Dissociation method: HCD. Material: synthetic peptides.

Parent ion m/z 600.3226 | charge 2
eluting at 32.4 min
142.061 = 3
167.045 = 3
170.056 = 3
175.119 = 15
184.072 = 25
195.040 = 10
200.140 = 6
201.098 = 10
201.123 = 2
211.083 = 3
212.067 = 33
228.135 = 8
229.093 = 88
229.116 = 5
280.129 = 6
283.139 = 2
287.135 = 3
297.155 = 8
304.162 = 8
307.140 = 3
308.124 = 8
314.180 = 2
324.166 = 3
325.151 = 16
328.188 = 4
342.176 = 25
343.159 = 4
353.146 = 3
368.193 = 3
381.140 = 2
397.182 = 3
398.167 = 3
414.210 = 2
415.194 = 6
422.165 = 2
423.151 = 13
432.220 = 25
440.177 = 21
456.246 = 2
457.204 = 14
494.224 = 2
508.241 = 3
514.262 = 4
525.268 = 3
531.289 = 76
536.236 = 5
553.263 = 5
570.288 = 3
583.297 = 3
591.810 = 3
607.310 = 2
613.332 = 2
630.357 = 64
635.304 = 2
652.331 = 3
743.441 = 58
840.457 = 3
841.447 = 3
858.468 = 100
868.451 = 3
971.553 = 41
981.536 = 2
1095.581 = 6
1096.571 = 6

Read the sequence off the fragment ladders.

Precursor m/z = 600.3226, charge = 2+, neutral mass = 1198.631 Da.

y series, read from the C-terminus, starting from water plus a proton (19.018):
y1 175.119: +156.101 = R
y2 304.162: +129.043 = E
y3 432.220: +128.058 = Q
y4 531.289: +99.069 = V
y5 630.357: +99.068 = V
y6 743.441: +113.084 = L/I
y7 858.468: +115.027 = D
y8 971.553: +113.085 = L/I
Final y -> MH+: 228.08 = maybe M + P, or N + N; order not shown

b ladder (N-terminus first), start = proton (1.007):
b2 229.093: +228.086 = maybe M + P, or N + N; order not shown
b3 342.176: +113.083 = L/I
b4 457.204: +115.028 = D
b5 570.288: +113.084 = L/I

These steps get as far as <gap 228.086>LDLVVQER, leaving the gaps open. Leu and Ile weigh the same, so both are written L.

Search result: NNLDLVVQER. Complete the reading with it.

NN accounts for the 228.086 gap (calc. 228.086).
The whole peptide comes to 1198.631 Da, against 1198.631 measured.

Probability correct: 99%
Assigned peaks:
y1 175.119
internal NL-CO 200.140
a2 201.098
internal LD-CO 201.123
b2-H2O 211.083
b2-NH3 212.067
internal NL 228.135
b2 229.093
internal LD 229.116
y2-NH3 287.135
y2 304.162
a3 314.180
b3-H2O 324.166
b3-NH3 325.151
internal DLV 328.188
b3 342.176
internal NLD 343.159
y3-H2O 414.210
y3-NH3 415.194
y3 432.220
b4-NH3 440.177
internal NLDL 456.246
b4 457.204
y4-NH3 514.262
y4 531.289
b5-NH3 553.263
b5 570.288
precursor-NH3 2+ 591.810
y5-NH3 613.332
y5 630.357
b6-NH3 652.331
y6 743.441
y7-H2O 840.457
y7-NH3 841.447
y7 858.468
y8 971.553